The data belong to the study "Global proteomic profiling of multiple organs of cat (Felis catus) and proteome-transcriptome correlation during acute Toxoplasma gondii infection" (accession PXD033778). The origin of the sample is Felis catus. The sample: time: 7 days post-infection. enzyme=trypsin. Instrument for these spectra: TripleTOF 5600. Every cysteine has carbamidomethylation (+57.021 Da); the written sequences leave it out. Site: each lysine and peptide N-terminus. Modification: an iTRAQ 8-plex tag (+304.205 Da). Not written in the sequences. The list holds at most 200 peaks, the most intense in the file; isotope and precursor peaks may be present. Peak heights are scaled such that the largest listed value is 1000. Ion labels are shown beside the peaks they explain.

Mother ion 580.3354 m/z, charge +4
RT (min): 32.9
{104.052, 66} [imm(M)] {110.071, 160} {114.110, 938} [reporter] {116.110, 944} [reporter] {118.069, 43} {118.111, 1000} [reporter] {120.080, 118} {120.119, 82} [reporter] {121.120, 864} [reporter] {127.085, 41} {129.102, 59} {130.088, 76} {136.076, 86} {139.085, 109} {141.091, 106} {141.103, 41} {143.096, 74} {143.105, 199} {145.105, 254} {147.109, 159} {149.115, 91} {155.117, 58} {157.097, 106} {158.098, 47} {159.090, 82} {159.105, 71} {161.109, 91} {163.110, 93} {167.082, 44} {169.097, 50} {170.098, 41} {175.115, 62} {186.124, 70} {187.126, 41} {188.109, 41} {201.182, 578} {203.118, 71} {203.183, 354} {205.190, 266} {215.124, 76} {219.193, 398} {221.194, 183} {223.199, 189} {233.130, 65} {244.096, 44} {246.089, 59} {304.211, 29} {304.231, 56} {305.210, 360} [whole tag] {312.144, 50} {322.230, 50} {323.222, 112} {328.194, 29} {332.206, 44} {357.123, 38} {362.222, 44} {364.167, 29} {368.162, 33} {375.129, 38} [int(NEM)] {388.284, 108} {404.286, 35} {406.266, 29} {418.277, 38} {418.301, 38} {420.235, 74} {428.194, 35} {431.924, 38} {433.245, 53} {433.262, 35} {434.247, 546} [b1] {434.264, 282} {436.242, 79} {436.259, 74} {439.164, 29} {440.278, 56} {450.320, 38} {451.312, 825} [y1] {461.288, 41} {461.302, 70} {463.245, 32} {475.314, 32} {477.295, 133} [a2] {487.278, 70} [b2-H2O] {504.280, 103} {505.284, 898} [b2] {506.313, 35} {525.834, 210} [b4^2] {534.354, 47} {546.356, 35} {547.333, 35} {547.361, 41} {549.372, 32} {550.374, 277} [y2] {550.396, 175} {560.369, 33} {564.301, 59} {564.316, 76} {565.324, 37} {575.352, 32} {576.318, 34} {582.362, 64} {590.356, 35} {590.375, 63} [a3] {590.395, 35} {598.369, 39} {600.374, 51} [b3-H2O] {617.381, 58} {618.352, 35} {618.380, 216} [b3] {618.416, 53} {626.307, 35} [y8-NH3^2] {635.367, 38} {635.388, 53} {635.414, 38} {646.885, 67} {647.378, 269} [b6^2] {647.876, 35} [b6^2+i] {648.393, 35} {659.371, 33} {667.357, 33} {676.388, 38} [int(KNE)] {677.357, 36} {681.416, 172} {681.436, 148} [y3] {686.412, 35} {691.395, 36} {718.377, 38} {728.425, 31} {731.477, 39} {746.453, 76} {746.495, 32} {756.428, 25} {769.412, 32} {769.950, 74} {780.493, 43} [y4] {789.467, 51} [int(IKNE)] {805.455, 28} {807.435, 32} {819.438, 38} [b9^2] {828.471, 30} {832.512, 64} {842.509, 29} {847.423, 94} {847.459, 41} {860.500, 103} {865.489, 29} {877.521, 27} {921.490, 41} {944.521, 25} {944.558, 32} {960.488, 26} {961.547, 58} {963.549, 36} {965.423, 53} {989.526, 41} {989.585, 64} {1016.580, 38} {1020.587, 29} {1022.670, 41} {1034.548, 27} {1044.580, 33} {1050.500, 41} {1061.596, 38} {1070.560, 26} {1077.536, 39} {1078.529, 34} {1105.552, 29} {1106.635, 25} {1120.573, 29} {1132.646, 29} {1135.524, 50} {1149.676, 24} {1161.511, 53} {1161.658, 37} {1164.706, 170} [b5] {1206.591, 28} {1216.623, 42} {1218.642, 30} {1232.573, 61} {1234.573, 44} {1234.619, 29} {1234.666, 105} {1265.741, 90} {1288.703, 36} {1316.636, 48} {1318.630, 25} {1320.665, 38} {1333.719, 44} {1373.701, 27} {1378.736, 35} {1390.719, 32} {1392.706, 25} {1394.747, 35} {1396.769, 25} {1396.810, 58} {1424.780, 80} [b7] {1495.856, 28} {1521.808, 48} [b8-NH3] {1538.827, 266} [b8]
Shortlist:
1. EAIKNEMNVMVK 0.99
Chemical formula: C80[13C]21H176N25[15N]3O28S2 | Theoretical neutral mass: 2317.3266 Da | Error: -6.1 ppm | Precursor neutral mass: 2317.312 Da